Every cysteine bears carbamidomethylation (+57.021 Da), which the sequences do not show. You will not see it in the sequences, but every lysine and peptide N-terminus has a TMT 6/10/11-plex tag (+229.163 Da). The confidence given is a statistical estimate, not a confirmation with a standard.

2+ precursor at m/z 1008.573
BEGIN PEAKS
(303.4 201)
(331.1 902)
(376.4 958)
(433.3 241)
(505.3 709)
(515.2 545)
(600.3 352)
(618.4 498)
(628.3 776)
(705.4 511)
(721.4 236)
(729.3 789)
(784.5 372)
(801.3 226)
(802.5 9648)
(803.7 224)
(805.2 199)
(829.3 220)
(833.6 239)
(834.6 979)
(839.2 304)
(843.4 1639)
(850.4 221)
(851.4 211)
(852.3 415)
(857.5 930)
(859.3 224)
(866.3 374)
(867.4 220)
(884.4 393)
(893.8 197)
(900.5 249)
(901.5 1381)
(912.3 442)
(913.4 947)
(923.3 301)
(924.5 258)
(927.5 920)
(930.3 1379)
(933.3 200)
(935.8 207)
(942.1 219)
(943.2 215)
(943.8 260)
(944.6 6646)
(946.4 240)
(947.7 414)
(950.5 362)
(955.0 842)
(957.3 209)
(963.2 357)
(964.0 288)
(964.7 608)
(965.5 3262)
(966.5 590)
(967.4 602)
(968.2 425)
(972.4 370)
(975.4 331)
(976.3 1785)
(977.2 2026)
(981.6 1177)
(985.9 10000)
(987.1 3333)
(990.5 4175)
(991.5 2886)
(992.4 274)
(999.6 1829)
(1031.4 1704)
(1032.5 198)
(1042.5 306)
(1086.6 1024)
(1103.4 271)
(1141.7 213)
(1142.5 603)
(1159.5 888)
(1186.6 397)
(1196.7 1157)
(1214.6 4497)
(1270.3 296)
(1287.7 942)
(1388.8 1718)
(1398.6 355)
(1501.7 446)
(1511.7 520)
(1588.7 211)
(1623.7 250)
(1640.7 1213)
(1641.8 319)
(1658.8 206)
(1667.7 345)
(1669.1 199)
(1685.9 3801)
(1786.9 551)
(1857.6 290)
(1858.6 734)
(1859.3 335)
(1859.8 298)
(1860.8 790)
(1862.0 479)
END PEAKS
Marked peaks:
376.4 → y1
505.3 → y2
618.4 → y3
705.4 → y4
802.5 → y5
930.3 → y6
1031.4 → y7
1159.5 → y8
1287.7 → y9
1388.8 → y10
1685.9 → y13
843.4 → y13(2+)
331.1 → b1
515.2 → b3
628.3 → b4
729.3 → b5
857.5 → b6
1086.6 → b8
1214.6 → b9
1398.6 → b11
1511.7 → b12
1640.7 → b13
784.5 → y5-18
913.4 → y6-17
1141.7 → y8-18
834.6 → y13-18(2+)
967.4 → b7-18
1196.7 → b9-18
1623.7 → b13-17
999.6 → precursor-18(2+)
1032.5 → y7 13C
1641.8 → b13 13C
Best match: TPSLTQQTQPSLEK
Confidence: high, 99%
Monoisotopic mass: 2015.1305 Da | Explained intensity: 43% | Cleavages seen: 12 of 13 | Protein match: Serine/threonine-protein kinase WNK2 (Wnk2, Q3UH66) | Stretches of unproven order: P2-S3

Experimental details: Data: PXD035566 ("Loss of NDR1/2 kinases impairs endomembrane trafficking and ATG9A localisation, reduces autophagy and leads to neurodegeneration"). Organism: Mus musculus. Conditions of this sample: strain: C57BL/6J background; material: hippocampus; time: postnatal day 20; extract: total proteome (phospho-enrichment flow-through), high-pH reversed-phase fraction; tmt mix: 5 control and 5 Ndr1/2 double knockout hippocampi; fraction: high-pH fraction 4. The protease used was trypsin. Which instrument and fragmentation? Orbitrap Eclipse and CID. Low-resolution MS/MS; allow 0.5 m/z on fragment masses.